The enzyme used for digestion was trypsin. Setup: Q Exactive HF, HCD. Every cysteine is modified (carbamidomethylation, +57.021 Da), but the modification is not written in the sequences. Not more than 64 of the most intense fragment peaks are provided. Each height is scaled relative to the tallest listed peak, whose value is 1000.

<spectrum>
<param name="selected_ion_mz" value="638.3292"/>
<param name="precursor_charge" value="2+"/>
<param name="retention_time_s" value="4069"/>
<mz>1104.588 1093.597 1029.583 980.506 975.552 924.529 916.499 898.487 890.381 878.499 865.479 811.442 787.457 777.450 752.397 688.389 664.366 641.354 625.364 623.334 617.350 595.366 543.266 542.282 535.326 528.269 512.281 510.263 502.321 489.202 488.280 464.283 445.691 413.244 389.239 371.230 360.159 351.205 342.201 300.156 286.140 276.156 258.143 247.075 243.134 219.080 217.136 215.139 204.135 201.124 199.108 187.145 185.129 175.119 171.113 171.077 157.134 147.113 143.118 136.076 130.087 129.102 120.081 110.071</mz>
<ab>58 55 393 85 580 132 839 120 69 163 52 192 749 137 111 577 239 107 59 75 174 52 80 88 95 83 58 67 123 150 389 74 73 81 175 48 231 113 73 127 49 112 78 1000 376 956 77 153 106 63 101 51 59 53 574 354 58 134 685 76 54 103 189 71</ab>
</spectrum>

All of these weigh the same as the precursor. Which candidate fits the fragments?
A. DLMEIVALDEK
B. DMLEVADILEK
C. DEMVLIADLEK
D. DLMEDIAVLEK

The peptide is DMLEVADILEK (B).

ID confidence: firm, 99%
Assignments: y1+ 147.113; y2+ 276.156; y3+ 389.239; y4+ 502.321; y5+ 617.350; y6+ 688.389; y7+ 787.457; y8+ 916.499; y9+ 1029.583; b2+ 247.075; b3+ 360.159; b4+ 489.202; y1-H2O+ 129.102; y1-NH3+ 130.087; y2-H2O+ 258.143; y3-H2O+ 371.230; y8-H2O+ 898.487; a2+ 219.080; internal-LE-CO 215.139; internal-LE 243.134; internal-VAD 286.140; internal-LEV 342.201
Likely also present: GLEPTIEALFGK, charge 2, m/z 637.86; its peaks: b2+ 171.113; y2+ 204.135; b3+ 300.156; y3+ 351.205; y5+ 535.326; y6+ 664.366; y7+ 777.450; y8+ 878.499; y9+ 975.552; y10+ 1104.588